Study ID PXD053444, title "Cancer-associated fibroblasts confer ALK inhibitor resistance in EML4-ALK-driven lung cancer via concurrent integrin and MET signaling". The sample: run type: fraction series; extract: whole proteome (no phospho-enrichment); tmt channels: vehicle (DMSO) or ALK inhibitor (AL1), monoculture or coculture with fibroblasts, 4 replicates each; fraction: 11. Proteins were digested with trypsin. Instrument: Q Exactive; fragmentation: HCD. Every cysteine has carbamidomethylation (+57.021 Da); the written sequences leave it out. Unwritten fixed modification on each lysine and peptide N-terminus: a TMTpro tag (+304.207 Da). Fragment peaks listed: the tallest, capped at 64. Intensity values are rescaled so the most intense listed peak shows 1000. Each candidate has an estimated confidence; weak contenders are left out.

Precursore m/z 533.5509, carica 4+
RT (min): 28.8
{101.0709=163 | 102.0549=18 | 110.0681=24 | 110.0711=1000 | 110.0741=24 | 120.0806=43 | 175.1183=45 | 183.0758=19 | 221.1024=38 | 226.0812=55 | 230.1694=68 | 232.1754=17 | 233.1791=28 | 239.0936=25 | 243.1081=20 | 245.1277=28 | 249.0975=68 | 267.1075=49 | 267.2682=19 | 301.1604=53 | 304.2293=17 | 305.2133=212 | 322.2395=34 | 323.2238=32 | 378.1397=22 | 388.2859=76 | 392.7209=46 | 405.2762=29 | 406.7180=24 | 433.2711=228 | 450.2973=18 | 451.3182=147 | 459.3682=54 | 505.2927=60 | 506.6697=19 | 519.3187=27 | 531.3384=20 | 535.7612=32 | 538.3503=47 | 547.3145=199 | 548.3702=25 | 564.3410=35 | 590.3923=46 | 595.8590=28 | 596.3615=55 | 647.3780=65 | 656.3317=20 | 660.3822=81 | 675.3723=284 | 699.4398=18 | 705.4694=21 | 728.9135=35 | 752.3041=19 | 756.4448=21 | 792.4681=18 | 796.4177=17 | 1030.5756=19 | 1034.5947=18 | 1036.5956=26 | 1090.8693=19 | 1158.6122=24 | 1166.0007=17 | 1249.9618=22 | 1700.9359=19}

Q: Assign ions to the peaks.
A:
101.0709 → Q immonium
102.0549 → E immonium
110.0711 → H immonium
243.1081 → internal NQ
249.0975 → internal HE-H2O
267.1075 → internal HE
305.2133 → tag ion
405.2762 → a1
406.7180 → b4++
433.2711 → b1
451.3182 → y1
519.3187 → a2
531.3384 → y6++
535.7612 → b6++
547.3145 → b2
590.3923 → y2-NH3
595.8590 → y7++
647.3780 → a3
656.3317 → b8++
660.3822 → y8++
675.3723 → b3
728.9135 → y9++

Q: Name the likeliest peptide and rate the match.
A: QNQHEELQNVRK 0.99

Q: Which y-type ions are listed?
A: y1, y6, y7, y8 and y9.